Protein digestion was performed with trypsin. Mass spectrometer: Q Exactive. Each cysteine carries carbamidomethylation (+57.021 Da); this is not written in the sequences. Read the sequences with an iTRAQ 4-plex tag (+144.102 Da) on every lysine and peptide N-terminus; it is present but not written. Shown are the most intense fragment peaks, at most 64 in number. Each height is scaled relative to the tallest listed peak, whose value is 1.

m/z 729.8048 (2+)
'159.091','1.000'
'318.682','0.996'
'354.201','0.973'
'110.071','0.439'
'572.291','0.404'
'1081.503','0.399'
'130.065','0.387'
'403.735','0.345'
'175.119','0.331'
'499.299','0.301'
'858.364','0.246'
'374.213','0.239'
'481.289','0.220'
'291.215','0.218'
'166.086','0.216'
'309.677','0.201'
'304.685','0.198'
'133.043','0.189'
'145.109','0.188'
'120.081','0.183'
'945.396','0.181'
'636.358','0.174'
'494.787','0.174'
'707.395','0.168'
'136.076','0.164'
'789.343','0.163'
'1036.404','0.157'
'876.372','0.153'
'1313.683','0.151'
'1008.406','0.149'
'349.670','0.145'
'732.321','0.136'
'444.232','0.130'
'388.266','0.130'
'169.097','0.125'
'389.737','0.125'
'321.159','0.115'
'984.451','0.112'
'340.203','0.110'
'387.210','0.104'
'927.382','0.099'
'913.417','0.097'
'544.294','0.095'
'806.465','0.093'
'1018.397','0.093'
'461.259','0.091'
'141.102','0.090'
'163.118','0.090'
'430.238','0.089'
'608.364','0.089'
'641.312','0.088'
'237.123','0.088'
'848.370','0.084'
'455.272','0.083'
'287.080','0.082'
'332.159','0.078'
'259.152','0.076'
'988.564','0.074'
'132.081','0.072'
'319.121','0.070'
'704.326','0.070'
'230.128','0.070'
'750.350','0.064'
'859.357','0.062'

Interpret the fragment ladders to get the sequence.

The precursor at m/z 729.8048 with charge 2+ has a neutral mass of 1457.595 Da.

b series from the N-terminal end, starting value H+ (1.007):
b1 259.152: +258.145 = N with the terminal +144.10
b2 387.210: +128.058 = Q
b3 444.232: +57.022 = G
b4 572.291: +128.059 = Q
b5 732.321: +160.030 = C(+57.02)
b6 789.343: +57.022 = G
b7 876.372: +87.029 = S
b8 1036.404: +160.032 = C(+57.02)
Difference between MH+ less water and the last b ion: 404.19 = a gap, not read here

Sequence with mass gaps: NQGQCGSC[gap 404.19].

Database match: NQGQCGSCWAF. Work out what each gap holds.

404.19 Da is WAF, whose residues add up to 404.185.
Peptide mass: 1457.594 Da (calculated).

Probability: 99%
Ions assigned: 166.086 [y1], 237.123 [y2], 259.152 [b1], 387.210 [b2], 444.232 [b3], 572.291 [b4], 732.321 [b5], 789.343 [b6], 876.372 [b7], 1036.404 [b8], 858.364 [b7-H2O], 1018.397 [b8-H2O], 544.294 [a4], 704.326 [a5], 1008.406 [a8], 120.081 [immonium F], 133.043 [immonium C(cam)], 159.091 [immonium W], 145.109 [intact tag]